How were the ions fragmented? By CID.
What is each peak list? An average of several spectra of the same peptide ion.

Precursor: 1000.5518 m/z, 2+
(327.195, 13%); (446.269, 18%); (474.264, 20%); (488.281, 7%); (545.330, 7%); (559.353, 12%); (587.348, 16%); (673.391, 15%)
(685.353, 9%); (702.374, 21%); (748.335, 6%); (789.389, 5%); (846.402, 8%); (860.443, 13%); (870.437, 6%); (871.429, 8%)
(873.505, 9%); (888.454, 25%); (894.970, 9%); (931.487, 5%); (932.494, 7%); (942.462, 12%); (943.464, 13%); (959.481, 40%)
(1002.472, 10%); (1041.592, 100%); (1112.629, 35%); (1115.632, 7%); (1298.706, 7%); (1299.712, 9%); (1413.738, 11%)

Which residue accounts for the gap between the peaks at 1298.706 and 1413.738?
Taking the difference yields 115.032, in agreement with aspartate (D), residue mass 115.027.

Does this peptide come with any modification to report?
No, nothing to report.

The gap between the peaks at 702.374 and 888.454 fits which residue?
The gap equals 186.080 and corresponds to tryptophan (W), which has a residue mass of 186.079.

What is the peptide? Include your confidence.
LVNFIDWAPASIQVALSR
Probability: 0.99

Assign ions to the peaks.
327.195 b3
446.269 y4
474.264 b4
545.330 y5
559.353 a5
587.348 b5
673.391 y6
685.353 b6-NH3
702.374 b6
870.437 b7-H2O
871.429 b7-NH3
873.505 y8
888.454 b7
931.487 a8
942.462 b8-NH3
943.464 b8-NH3 iso1
959.481 b8
1041.592 y10
1112.629 y11
1298.706 y12
1299.712 y12 iso1
1413.738 y13

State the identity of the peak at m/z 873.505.
The annotation at m/z 873.505 is y8, which stands for the last 8 residues (SIQVALSR), charge 1+.

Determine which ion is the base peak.
m/z 1041.592, ion y10, the last 10 residues (PASIQVALSR), charge 1+.

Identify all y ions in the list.
y4, y5, y6, y8, y10, y11, y12 and y13.

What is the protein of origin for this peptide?
Tubulin gamma-2 chain (TUBG2, Q41808), residues 347 to 364; the same sequence is also encoded elsewhere (other genes: 1).